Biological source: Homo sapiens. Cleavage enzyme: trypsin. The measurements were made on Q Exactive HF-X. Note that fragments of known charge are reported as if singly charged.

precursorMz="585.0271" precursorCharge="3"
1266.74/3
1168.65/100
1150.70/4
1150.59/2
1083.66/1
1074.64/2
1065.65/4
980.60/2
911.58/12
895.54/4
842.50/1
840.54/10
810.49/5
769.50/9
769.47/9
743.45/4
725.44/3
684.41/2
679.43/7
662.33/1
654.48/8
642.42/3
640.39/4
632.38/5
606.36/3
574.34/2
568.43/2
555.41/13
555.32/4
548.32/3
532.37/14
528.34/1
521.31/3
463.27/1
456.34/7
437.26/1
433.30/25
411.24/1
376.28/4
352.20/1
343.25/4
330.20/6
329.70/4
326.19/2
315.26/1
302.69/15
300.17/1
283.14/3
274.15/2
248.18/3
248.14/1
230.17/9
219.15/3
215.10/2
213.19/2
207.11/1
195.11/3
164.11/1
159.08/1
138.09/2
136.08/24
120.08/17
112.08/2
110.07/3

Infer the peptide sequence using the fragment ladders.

The precursor ion (m/z 585.0271, charge 3+) has a neutral mass of 1752.059 Da.

Starting from water plus a proton (19.018), the y series reads from the C-terminus:
y1 376.28: +357.26 = K(+229.16)
y2 433.30: +57.02 = G
y3 532.37: +99.07 = V
y4 679.43: +147.06 = F
y5 842.50: +163.07 = Y
Mass difference, last y ion to MH+: 910.57 = a gap, not read here

The b ions, taken from the N-terminus, build up from a proton (1.007):
b1 343.25: +342.24 = L/I with the terminal +229.16
b2 456.34: +113.09 = L/I
b3 555.41: +99.07 = V
b4 654.48: +99.07 = V
b5 769.50: +115.02 = tentatively D
b6 840.54: +71.04 = A
b7 911.58: +71.04 = A
b8 1074.64: +163.06 = Y

So far the sequence reads [+229.1629]-LLVV[115.02]AAYFVGK[+229.1629], with masses in place of the unread parts. L = Leu or Ile.

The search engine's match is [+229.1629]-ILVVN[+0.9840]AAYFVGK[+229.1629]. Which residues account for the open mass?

N[+0.9840] accounts for the 115.02 gap (calc. 115.027).
The whole peptide comes to 1752.059 Da, against 1752.059 measured.

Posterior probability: 99%
Ion assignments: 120.08 = Imm-F; 136.08 = Imm-Y; 230.17 = intact tag; 315.26 = a1; 343.25 = b1; 376.28 = y1; 433.30 = y2; 456.34 = b2; 532.37 = y3; 555.41 = b3; 654.48 = b4; 679.43 = y4; 769.50 = b5; 840.54 = b6; 842.50 = y5; 911.58 = b7; 1074.64 = b8